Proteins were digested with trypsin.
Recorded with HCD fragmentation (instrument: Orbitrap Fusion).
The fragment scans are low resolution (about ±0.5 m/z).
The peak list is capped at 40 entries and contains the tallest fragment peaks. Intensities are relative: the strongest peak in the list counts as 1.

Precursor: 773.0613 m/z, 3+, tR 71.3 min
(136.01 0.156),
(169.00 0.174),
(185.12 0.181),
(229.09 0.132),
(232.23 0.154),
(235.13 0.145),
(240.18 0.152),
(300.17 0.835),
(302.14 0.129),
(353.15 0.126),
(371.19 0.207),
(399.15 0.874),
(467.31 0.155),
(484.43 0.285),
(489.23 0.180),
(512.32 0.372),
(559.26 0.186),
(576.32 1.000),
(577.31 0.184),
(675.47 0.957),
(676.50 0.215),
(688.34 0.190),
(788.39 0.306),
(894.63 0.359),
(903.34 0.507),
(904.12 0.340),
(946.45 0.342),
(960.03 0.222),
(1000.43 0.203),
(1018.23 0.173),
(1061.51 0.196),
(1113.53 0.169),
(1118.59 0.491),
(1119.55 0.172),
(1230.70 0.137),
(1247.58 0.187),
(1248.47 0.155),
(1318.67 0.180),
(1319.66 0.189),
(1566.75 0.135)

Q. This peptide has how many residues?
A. Peptide length = 23 residues.

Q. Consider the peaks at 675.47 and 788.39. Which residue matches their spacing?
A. A difference of 112.92 is observed; it matches leucine or isoleucine (L/I), residue mass 113.08.

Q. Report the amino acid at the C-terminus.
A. That is arginine (R).

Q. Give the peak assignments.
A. 169.00 (b2-H2O); 232.23 (y2); 300.17 (b3); 371.19 (a4); 399.15 (b4); 489.23 (y4); 512.32 (b5); 559.26 (y5-NH3); 576.32 (y5); 577.31 (y5 iso1); 675.47 (y6); 676.50 (y6 iso1); 788.39 (y7); 894.63 (y18-H2O++); 903.34 (y18++); 946.45 (y9); 960.03 (y19++); 1000.43 (y20-H2O++); 1061.51 (y10); 1118.59 (y11); 1119.55 (y11 iso1); 1247.58 (y12); 1248.47 (y12 iso1); 1318.67 (y13); 1566.75 (y15)

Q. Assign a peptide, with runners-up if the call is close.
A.
1. ADLVLPAATFAEGDGTLVSQEGR - near certain, 99%

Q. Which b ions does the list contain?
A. b3, b4 and b5.